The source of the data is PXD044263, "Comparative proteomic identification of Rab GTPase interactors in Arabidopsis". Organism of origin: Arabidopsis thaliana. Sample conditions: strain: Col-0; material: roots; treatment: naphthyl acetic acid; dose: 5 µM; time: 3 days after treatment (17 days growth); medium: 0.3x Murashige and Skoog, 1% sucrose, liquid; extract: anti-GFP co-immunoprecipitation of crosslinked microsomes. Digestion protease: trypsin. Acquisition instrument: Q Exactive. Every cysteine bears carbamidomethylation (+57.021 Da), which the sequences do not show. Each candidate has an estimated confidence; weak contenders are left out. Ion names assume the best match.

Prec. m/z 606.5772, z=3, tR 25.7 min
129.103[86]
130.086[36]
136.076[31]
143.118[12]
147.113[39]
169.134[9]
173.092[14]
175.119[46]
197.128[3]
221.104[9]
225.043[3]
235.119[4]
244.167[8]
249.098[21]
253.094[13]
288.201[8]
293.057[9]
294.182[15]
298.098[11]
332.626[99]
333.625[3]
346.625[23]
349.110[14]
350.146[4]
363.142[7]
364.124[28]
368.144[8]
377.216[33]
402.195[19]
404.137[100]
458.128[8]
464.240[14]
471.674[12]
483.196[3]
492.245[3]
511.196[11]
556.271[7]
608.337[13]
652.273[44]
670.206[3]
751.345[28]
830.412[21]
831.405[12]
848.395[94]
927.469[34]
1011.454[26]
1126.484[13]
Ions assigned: 175.119 is y1 +R, 377.216 is y3 +TT, 492.245 is y4 +D, 652.273 is y5 +C, 751.345 is y6 +V, 848.395 is y7 +P, 1011.454 is y8 +Y, 1126.484 is y9 +D, 298.098 is b2 +HC, 458.128 is b3 +C, 346.625 is b5^2+ +PH, 404.137 is b6^2+ +D, 169.134 is internal PV-CO, 197.128 is internal PV, 235.119 is internal PH, 253.094 is internal HD, 350.146 is internal PHD, 136.076 is imm Y
Putative IDs: {"HCCPHDYPVCDTTR": 0.99}
Theoretical neutral mass: 1816.7080 Da
Precursor error: +1.0 ppm
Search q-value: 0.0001
Measured neutral mass: 1816.710 Da